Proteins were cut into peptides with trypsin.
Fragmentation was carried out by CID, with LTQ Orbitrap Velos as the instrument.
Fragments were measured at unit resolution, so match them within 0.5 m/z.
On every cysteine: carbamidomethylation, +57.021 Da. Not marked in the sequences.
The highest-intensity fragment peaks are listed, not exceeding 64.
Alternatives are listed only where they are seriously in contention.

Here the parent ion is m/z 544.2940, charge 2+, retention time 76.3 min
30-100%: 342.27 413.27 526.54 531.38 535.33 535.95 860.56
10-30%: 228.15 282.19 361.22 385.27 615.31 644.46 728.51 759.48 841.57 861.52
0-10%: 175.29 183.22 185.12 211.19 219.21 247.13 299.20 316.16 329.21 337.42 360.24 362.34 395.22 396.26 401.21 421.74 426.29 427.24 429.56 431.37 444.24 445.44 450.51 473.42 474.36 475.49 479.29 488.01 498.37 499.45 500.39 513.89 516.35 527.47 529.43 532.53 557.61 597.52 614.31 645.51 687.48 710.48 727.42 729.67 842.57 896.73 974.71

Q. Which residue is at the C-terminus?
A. Arginine, symbol R.

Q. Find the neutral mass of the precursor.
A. Neutral mass = 2 × (m/z − 1.00728) = 1086.573 Da.

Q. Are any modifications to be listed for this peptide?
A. None.

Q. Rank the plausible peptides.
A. LNTDLGLWR
Estimated confidence: confident

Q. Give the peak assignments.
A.
175.29,y1
211.19,b2-NH3
228.15,b2
329.21,b3
361.22,y2
362.34,y2 iso1
426.29,b4-H2O
427.24,b4-NH3
444.24,b4
474.36,y3
531.38,y4
532.53,y4 iso1
535.33,precursor-H2O++
614.31,b6
644.46,y5
645.51,y5 iso1
710.48,b7-NH3
727.42,b7
759.48,y6
860.56,y7
861.52,y7 iso1
974.71,y8